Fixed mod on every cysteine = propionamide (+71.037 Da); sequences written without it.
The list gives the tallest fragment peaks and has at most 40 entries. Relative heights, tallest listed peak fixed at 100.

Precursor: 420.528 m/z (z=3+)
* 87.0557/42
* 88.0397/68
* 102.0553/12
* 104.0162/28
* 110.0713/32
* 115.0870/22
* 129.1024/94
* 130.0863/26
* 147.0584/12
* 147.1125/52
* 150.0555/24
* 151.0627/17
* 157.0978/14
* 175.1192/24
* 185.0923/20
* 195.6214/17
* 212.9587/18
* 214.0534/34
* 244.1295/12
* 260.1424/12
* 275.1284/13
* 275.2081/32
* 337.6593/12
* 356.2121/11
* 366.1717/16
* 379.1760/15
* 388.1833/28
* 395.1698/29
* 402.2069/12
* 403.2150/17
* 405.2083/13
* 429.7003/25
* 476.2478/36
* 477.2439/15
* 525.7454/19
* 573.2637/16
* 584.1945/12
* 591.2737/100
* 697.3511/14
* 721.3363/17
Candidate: NCIHTDDDKK
Probability: 0.99
Alternative assignments: -
Modified residues: only the fixed ones
Molecular formula: C50H82N16O20S
Monoisotopic mass: 1258.5612 Da
Backbone bonds with an ion: 6 of 9
Measured neutral mass: 1258.562 Da
Peak identities: 147.1125 y1 | 275.2081 y2 | 195.6214 y3++ | 721.3363 y6 | 429.7003 y7++ | 573.2637 y9++ | 129.1024 y1-H2O | 130.0863 y1-NH3 | 244.1295 y4-H2O++ | 477.2439 y8-H2O++ | 87.0557 a1 | 88.0397 imm(D) | 110.0713 imm(H)

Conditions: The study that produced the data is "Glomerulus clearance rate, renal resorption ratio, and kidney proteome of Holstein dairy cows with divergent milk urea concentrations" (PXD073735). Derived from Bos taurus. Experimental condition: strain: German Holstein; material: kidney cortex and medulla; medium: total mixed ration, 15% crude protein. Digested with trypsin. The mass spectrometer was Q Exactive HF.